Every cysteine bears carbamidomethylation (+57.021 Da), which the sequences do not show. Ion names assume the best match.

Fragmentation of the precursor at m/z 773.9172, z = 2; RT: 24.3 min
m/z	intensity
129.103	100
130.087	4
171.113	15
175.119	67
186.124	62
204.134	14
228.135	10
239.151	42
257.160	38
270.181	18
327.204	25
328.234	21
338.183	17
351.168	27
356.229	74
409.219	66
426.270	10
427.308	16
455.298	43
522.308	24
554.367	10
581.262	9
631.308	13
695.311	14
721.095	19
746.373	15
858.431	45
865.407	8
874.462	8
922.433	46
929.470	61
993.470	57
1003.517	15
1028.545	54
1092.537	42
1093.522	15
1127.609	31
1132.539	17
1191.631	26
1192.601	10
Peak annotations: 129.10 y1-H2O; 130.09 y1-NH3; 171.11 internal AV; 186.12 b2; 204.13 y2; 228.14 internal LN; 239.15 b3-H2O; 257.16 b3; 270.18 internal AVV; 327.20 internal VVAG; 328.23 a4; 351.17 y3; 356.23 b4; 455.30 b5; 554.37 b6; 581.26 y5; 631.31 y6-CH4SO; 695.31 y6; 858.43 y9-CH4SO; 865.41 y8; 922.43 y9; 929.47 y10-CH4SO; 993.47 y10; 1092.54 y11; 1127.61 y12-CH4SO
Rank 1: GKAVVVAGGLNTEM(+15.99)GK - 0.99
Modified residues: oxidation on M14
Elemental formula: C65H115N19O22S
Bond coverage: 11 of 15
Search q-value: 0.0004
Protein: Calcium motive p-type ATPase (LMXM_34_2080, E9B686)
Neutral mass: 1545.820 Da

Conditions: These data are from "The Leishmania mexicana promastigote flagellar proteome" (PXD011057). Organism: Leishmania mexicana MHOM/GT/2001/U1103. The sample: run type: fraction series; time: promastigote stage; material: deflagellated cell bodies; extract: detergent-soluble (1% octylglucoside supernatant); fraction: gel slice 3. Protease: trypsin. Run on Q Exactive.